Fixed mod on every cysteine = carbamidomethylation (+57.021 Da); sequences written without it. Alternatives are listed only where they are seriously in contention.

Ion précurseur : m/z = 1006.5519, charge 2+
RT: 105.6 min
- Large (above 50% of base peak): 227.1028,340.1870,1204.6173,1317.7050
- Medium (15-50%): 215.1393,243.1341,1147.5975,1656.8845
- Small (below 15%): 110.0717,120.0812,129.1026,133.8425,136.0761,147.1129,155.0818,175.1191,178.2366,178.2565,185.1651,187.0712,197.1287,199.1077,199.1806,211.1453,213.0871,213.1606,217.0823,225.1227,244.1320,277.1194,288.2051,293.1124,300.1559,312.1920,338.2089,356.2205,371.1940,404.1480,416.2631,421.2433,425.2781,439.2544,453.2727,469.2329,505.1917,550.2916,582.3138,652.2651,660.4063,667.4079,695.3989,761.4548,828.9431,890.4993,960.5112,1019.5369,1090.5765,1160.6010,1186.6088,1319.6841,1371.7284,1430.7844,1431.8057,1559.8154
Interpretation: ELLPEIIGGAEETTTGILR - 0.99
PTMs: none
Calculated mass: 2011.0837 Da
Precursor error: +2.7 ppm
Explained intensity: 75%
Backbone bonds with an ion: 14 of 18
Order not shown by the fragments: E1-L2, T14-I17
Ion assignments:
* 175.1191 = y1
* 288.2051 = y2
* 660.4063 = y6
* 761.4548 = y7
* 890.4993 = y8
* 1019.5369 = y9
* 1090.5765 = y10
* 1147.5975 = y11
* 1204.6173 = y12
* 1317.7050 = y13
* 1430.7844 = y14
* 1559.8154 = y15
* 1656.8845 = y16
* 828.9431 = y16^2+
* 243.1341 = b2
* 356.2205 = b3
* 453.2727 = b4
* 582.3138 = b5
* 695.3989 = b6
* 1186.6088 = y12-H2O
* 225.1227 = b2-H2O
* 338.2089 = b3-H2O
* 215.1393 = a2
* 425.2781 = a4
* 667.4079 = a6
* 199.1077 = internal PE-CO
* 211.1453 = internal LP
* 227.1028 = internal PE
* 340.1870 = internal LPE

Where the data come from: Sample: Moorella thermoacetica ATCC 39073. Conditions of this sample: strain: ATCC 39073. The proteins had been digested by trypsin. Mass spectrometer: Orbitrap Fusion Lumos. Fragmentation method: HCD.